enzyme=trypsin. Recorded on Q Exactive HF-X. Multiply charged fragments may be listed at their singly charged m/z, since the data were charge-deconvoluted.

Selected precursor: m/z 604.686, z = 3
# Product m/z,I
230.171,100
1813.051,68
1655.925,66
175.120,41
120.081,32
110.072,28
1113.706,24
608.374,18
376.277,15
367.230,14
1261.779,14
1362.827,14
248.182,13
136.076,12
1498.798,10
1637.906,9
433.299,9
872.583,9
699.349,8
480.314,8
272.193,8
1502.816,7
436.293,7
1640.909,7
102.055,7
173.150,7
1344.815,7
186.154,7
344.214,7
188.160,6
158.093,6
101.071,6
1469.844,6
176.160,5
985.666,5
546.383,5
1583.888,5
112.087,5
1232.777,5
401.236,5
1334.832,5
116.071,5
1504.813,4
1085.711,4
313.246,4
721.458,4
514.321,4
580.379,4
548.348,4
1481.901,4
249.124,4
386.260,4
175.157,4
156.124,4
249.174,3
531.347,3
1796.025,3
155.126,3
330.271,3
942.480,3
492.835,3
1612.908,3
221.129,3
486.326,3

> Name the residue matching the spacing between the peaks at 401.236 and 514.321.
The residue matching the gap of 113.085 is leucine or isoleucine (L/I), residue mass 113.084.

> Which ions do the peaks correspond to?
y1 175.120
y5 699.349
b1 344.214
b2 401.236
b3 514.321
b4^2 436.293
b5^2 492.835
b6 1113.706
y1-NH3 158.093
b6-H2O^2 548.348
a3 486.326
a6 1085.711
immonium E 102.055
immonium R-NH3 112.087
immonium F 120.081
cleaved tag 230.171

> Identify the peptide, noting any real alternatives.
[+229.1629]-NGLK[+229.1629]IEFTFER
Posterior probability: 99%

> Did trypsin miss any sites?
n = 1; after K4.